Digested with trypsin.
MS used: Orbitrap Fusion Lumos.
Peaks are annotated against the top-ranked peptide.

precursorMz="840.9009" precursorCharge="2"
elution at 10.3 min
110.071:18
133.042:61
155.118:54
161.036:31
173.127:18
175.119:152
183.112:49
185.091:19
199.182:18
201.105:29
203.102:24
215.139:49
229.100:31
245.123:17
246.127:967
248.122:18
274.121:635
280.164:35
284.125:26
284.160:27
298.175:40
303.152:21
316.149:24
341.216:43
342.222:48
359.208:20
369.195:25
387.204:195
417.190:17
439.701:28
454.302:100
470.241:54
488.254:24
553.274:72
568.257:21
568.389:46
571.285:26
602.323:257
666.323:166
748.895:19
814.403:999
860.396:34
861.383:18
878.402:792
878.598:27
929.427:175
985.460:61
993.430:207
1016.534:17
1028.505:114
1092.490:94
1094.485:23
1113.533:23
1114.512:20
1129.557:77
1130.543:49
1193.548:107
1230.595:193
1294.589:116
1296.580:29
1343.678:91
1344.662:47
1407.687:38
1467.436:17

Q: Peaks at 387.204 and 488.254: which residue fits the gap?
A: The step is 101.050; threonine (T) has residue mass 101.048 and matches it.

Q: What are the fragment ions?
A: 133.042 a(1), 175.119 y(1), 185.091 int(TT-18), 203.102 int(TT), 215.139 int(LT), 245.123 y(2)-17, 246.127 a(2), 274.121 b(2), 316.149 int(TVD), 359.208 a(3), 369.195 b(3)-18, 387.204 b(3), 439.701 y(8)^2+, 470.241 b(4)-18, 488.254 b(4), 571.285 b(5)-18, 602.323 y(6)-64, 666.323 y(6), 814.403 y(8)-64, 860.396 y(8)-18, 861.383 y(8)-17, 878.402 y(8), 929.427 y(9)-64, 993.430 y(9), 1028.505 y(10)-64, 1092.490 y(10), 1193.548 y(11), 1230.595 y(12)-64, 1294.589 y(12), 1343.678 y(13)-64, 1407.687 y(13)

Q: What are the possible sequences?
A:
1) C(+57.02)ILTTVDPDTGVM(+15.99)SR [very high]